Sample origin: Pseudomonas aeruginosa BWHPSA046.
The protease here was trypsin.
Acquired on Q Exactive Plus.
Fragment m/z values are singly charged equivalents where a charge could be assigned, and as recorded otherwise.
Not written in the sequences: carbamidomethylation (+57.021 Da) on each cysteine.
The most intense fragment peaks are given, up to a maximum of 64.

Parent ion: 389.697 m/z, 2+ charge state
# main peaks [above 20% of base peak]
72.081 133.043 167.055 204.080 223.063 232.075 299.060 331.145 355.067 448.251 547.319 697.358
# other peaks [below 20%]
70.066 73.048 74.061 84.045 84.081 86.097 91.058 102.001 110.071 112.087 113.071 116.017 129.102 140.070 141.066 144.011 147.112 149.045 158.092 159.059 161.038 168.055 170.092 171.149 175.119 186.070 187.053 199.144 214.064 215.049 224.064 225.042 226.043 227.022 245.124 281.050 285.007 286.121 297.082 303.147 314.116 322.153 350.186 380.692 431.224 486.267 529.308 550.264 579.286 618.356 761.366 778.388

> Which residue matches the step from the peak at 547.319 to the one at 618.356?
gap=71.037; residue=alanine (A); residue mass=71.037

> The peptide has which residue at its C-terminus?
Arginine, written R.

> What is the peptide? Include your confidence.
CAVVSSR
Match confidence: probable

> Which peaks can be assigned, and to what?
* 72.081 = imm(V)
* 112.087 = imm(R-NH3)
* 133.043 = a1
* 158.092 = y1-NH3
* 171.149 = internal VV-CO
* 175.119 = y1
* 199.144 = internal VV
* 204.080 = a2
* 214.064 = b2-H2O
* 232.075 = b2
* 245.124 = y2-NH3
* 303.147 = a3
* 331.145 = b3
* 380.692 = prec-H2O^2
* 431.224 = y4-NH3
* 448.251 = y4
* 529.308 = y5-H2O
* 547.319 = y5
* 618.356 = y6
* 778.388 = prec

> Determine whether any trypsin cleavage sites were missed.
No.

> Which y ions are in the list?
y1, y4, y5 and y6.

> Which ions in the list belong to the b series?
b2 and b3.

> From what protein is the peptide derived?
Glycine cleavage system transcriptional repressor (gcvR, A0A072ZMD9), residues 36 to 42; number of other genes with the same peptide: 1.